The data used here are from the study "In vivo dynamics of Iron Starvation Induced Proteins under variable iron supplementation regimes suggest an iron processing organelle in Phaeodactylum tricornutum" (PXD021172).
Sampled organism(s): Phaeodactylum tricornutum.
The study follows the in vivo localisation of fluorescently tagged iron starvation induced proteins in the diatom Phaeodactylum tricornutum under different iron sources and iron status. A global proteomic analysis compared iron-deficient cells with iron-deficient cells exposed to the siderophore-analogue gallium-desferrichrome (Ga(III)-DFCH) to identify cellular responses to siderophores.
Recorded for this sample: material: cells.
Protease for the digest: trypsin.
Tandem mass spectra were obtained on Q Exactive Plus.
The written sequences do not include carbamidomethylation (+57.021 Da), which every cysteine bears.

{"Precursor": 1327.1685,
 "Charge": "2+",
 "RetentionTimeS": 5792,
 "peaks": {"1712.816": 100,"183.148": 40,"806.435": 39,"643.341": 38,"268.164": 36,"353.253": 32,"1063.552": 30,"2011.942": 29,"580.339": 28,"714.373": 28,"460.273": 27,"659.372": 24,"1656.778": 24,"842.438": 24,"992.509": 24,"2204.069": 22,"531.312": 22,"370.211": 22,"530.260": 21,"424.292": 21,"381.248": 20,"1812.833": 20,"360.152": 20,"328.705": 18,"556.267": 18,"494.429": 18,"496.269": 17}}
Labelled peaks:
m/z 460.273: y(4)
m/z 531.312: y(5) +A
m/z 659.372: y(6) +Q
m/z 806.435: y(7) +F
m/z 992.509: y(8) +W
m/z 1063.552: y(9) +A
m/z 1712.816: y(15)
m/z 360.152: b(3) +FDP
m/z 530.260: b(5) +LG
m/z 643.341: b(6) +L
m/z 714.373: b(7) +A
m/z 842.438: b(8) +Q
m/z 268.164: internal PLG
m/z 381.248: internal PLGL
m/z 580.339: internal PLGLAQ
First choice: FDPLGLAQVGSEQTFAWFQAAELK
Conf.: 99%
Modifications: none
Formula: C124H181N29O36
Precursor mass error: +0.0 ppm
Share of listed intensity explained: 63%
Bonds covered: 12 of 23
Measured neutral mass: 2652.322 Da
Order taken from the database: F1-P3, L4-G5, G10-F15, A21-K24